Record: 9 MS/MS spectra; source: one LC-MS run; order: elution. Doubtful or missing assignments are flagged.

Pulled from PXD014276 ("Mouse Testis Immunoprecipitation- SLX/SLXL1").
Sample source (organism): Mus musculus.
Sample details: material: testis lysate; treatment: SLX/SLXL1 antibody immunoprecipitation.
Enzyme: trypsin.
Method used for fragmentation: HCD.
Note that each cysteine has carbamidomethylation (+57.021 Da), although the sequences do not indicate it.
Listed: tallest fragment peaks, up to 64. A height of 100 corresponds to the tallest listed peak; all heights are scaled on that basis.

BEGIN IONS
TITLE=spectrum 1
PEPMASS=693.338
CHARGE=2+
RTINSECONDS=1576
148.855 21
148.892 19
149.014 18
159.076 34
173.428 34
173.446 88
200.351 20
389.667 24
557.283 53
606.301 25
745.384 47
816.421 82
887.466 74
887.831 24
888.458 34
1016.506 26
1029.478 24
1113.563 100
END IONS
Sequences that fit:
1. SANPEAASSTSHVK, probability 0.90
Monoisotopic mass: 1384.6583 Da
Bond coverage: 6 of 13
Observed mass: 1384.661 Da
What each peak is:
1113.563,y(11)
816.421,y(8)
887.466,y(9)
557.283,y(11)^2
745.384,y(7)
159.076,b(2)
1016.506,y(10)

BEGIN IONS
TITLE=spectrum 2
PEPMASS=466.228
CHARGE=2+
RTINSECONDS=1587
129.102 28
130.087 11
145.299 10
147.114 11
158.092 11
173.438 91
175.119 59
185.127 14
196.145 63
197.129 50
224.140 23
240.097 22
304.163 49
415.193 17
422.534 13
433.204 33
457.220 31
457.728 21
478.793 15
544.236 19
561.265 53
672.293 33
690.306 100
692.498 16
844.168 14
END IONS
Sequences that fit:
1. QLEQEER, probability 0.99
Monoisotopic mass: 930.4407 Da
Bond coverage: 5 of 6
Observed mass: 930.441 Da
What each peak is:
690.306,y(5)
175.119,y(1)
561.265,y(4)
304.163,y(2)
433.204,y(3)
672.293,y(5)-H2O
457.220,precursor-H2O^2
224.140,b(2)-H2O
544.236,y(4)-NH3
415.193,y(3)-H2O
158.092,y(1)-NH3

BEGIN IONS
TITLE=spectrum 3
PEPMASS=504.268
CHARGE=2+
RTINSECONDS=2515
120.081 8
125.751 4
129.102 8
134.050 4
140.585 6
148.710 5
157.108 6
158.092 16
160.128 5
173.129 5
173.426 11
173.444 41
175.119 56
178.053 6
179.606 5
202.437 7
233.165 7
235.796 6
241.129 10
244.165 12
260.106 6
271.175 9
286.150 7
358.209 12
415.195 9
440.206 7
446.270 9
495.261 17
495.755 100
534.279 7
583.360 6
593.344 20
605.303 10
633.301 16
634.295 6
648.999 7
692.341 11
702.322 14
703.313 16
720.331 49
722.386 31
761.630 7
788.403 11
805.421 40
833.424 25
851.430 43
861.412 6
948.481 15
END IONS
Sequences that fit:
1. REEFASIR, probability 0.99
Monoisotopic mass: 1006.5196 Da
Bond coverage: 7 of 7
Observed mass: 1006.521 Da
What each peak is:
495.755,precursor-NH3^2
175.119,y(1)
720.331,b(6)
851.430,y(7)
805.421,a(7)
722.386,y(6)
833.424,b(7)
593.344,y(5)
495.261,precursor-H2O^2
158.092,y(1)-NH3
633.301,b(5)
703.313,b(6)-NH3
702.322,b(6)-H2O
358.209,y(3)-NH3
692.341,a(6)
605.303,a(5)
271.175,y(2)-NH3
446.270,y(4)
415.195,b(3)
120.081,immonium F
286.150,b(2)
157.108,y(1)-H2O

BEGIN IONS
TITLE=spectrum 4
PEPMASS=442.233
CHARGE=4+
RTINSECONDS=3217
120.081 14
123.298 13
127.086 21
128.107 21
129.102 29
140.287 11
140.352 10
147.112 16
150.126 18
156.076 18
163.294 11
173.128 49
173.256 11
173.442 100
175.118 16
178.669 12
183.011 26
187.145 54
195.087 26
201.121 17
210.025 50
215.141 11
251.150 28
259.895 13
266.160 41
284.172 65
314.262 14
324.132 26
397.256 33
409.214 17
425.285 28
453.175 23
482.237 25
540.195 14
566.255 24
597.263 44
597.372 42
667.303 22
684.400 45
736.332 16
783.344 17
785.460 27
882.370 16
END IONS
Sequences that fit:
1. VTLGHEESQTSSLLHK, probability 0.90
Monoisotopic mass: 1764.9006 Da
Bond coverage: 7 of 15
Observed mass: 1764.903 Da
What each peak is:
284.172,y(2)
173.128,a(2)
684.400,y(6)
597.372,y(5)
266.160,y(2)-H2O
397.256,y(3)
129.102,y(1)-H2O
785.460,y(7)
324.132,internal-GHE
482.237,b(9)-H2O^2
453.175,internal-GHEE
201.121,b(2)
147.112,y(1)

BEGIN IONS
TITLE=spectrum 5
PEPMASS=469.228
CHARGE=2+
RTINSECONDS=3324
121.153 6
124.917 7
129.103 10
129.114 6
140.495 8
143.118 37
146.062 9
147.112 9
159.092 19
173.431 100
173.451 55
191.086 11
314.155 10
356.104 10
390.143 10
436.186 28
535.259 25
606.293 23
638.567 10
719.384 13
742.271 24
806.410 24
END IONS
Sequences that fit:
1. MSLAVCEK, probability 0.99
Monoisotopic mass: 936.4409 Da
Bond coverage: 6 of 7
Observed mass: 936.441 Da
What each peak is:
436.186,y(3)
535.259,y(4)
806.410,y(7)
606.293,y(5)
719.384,y(6)
191.086,a(2)
314.155,b(3)-H2O
129.103,y(1)-H2O
147.112,y(1)

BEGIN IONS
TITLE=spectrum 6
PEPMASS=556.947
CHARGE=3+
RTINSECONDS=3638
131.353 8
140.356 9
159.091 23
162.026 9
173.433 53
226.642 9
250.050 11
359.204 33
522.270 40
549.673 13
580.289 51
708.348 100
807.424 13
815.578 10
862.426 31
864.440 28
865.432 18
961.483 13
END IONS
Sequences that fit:
1. ATAHAGAPQGVWYPSR, probability 0.90
Monoisotopic mass: 1667.8168 Da
Bond coverage: 6 of 15
Observed mass: 1667.819 Da
What each peak is:
708.348,y(5)
580.289,b(7)
522.270,y(4)
359.204,y(3)
862.426,b(10)
864.440,y(7)
159.091,immonium W
961.483,b(11)
807.424,y(6)

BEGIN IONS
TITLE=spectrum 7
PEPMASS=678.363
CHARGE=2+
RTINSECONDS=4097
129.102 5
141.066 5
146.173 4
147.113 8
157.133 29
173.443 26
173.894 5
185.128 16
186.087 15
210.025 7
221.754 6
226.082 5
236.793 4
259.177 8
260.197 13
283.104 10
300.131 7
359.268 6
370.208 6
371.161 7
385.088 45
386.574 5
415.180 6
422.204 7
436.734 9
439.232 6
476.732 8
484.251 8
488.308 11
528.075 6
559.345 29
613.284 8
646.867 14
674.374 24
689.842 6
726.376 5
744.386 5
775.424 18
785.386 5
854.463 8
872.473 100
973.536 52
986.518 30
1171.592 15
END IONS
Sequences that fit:
1. IAELEKTSAEHK, probability 0.85
Monoisotopic mass: 1354.7092 Da
Bond coverage: 3 of 11
Observed mass: 1354.711 Da
What each peak is:
872.473,b(8)
157.133,a(2)
185.128,b(2)
1171.592,y(10)
436.734,b(8)^2
854.463,b(8)-H2O
147.113,y(1)
484.251,y(4)
129.102,y(1)-H2O

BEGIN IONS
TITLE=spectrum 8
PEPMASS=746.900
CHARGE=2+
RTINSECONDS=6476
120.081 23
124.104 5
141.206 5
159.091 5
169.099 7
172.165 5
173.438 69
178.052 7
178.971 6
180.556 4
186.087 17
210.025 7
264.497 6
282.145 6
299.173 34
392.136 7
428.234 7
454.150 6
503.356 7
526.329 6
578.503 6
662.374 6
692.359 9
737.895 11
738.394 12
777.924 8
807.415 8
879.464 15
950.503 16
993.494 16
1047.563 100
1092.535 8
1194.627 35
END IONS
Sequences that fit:
1. QGIFPASYVQINR, probability 0.90
Monoisotopic mass: 1491.7834 Da
Bond coverage: 5 of 12
Observed mass: 1491.785 Da
What each peak is:
1047.563,y(9)
1194.627,y(10)
299.173,b(3)
120.081,immonium F
186.087,b(2)
950.503,y(8)
879.464,y(7)
738.394,precursor-NH3^2
737.895,precursor-H2O^2
428.234,b(4)-H2O
169.099,internal-PA
282.145,b(3)-NH3

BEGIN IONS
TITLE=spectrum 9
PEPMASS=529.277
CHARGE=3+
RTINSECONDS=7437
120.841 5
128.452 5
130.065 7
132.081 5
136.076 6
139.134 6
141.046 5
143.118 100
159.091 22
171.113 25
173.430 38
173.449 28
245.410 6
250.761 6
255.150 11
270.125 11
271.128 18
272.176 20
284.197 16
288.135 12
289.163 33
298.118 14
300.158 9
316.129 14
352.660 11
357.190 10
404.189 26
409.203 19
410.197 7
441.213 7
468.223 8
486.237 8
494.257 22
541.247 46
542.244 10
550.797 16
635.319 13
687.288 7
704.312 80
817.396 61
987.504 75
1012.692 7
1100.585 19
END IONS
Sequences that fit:
1. DLADIAAFFRSGFR, probability 0.60
Observed mass: 1584.809 Da
What each peak is:
987.504,y(8)
817.396,b(8)
494.257,y(8)^2
635.319,y(11)-NH3^2
300.158,b(3)